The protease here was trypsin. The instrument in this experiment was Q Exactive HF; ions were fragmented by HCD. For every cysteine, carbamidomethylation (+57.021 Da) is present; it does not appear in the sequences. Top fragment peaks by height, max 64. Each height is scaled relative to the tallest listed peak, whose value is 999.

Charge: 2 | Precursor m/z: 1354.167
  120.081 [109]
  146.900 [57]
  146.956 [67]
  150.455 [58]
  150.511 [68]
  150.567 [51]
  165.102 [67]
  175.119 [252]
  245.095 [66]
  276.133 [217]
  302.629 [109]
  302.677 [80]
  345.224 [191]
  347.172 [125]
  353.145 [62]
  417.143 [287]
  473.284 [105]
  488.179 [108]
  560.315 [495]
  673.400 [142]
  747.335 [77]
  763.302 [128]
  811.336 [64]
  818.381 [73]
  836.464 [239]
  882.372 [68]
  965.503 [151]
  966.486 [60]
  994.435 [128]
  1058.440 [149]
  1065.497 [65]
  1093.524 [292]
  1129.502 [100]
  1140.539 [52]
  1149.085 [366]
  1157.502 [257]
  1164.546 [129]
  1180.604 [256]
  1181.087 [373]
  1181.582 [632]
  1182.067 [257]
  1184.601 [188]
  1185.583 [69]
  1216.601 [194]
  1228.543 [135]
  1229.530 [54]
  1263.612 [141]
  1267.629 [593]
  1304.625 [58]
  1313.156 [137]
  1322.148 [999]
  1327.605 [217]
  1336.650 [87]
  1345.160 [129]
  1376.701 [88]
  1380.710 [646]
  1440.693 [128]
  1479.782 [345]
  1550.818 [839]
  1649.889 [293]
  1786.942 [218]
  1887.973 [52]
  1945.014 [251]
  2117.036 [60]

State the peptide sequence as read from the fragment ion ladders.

The neutral mass is 2706.319 Da for the 2+ precursor at m/z 1354.167.

Series: y; read from: C-terminus; start: water plus a proton (19.018):
y1 175.119: +156.101 = R
y3 345.224: +170.105 = maybe A + V, or G + L/I; order not shown
y4 473.284: +128.060 = Q
y5 560.315: +87.031 = S
y6 673.400: +113.085 = L/I
y7 836.464: +163.064 = Y
y8 965.503: +129.039 = E
y10 1180.604: +215.101 = maybe N + T, or Q + S; order not shown
y11 1267.629: +87.025 = S
y12 1380.710: +113.081 = L/I
y13 1479.782: +99.072 = V
y14 1550.818: +71.036 = A
y15 1649.889: +99.071 = V
y16 1786.942: +137.053 = H
y17 1887.973: +101.031 = T
y18 1945.014: +57.041 = G
Remaining mass between the last y ion and MH+: 762.31 = a gap that this step does not resolve

With a proton (1.007) as the starting point, the b ladder from the N-terminus reads:
b2 276.133: +275.126 = maybe F + Q, or K + M(+15.99); order not shown
b3 347.172: +71.039 = A
b? 763.302: +416.130 = a gap that this step does not resolve
b? 1058.440: +295.138 = a gap that this step does not resolve
b? 1157.502: +99.062 = V
b? 1228.543: +71.041 = A
b? 1327.605: +99.062 = V
b? 1440.693: +113.088 = L/I

The steps fix <gap 275.126>A<gap 416.130>GTHVAVLS<gap 215.101>EYLSQ<gap 170.105>R, where a mass stands for residues that they leave open. Any L could be I.

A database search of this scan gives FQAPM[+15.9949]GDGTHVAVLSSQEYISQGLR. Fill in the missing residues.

Gap 275.126 -> FQ (275.127)
Gap 416.130 -> PM[+15.9949]GD (416.137)
Gap 215.101 -> SQ (215.091)
Gap 170.105 -> GL (170.106)
Peptide mass: 2706.307 Da (calculated).

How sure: 0.99
Marked peaks: F immonium at 120.081; y1 at 175.119; int PM[+15.9949] at 245.095; b2 at 276.133; y3 at 345.224; b3 at 347.172; int PM[+15.9949]GD at 417.143; y4 at 473.284; y5 at 560.315; y6 at 673.400; b7 at 763.302; y7 at 836.464; y8 at 965.503; b10-CH4SO at 994.435; b10 at 1058.440; b20-H2O++ at 1065.497; y22-CH4SO++ at 1149.085; b11 at 1157.502; b12-CH4SO at 1164.546; y10 at 1180.604; y22++ at 1181.087; y22++ isotope at 1181.582; b22++ at 1182.067; y23-CH4SO++ at 1184.601; y23++ at 1216.601; b12 at 1228.543; b13-CH4SO at 1263.612; y11 at 1267.629; b13 at 1327.605; precursor-H2O++ at 1345.160; b14-CH4SO at 1376.701; y12 at 1380.710; b14 at 1440.693; y13 at 1479.782; y14 at 1550.818; y15 at 1649.889; y16 at 1786.942; y17 at 1887.973; y18 at 1945.014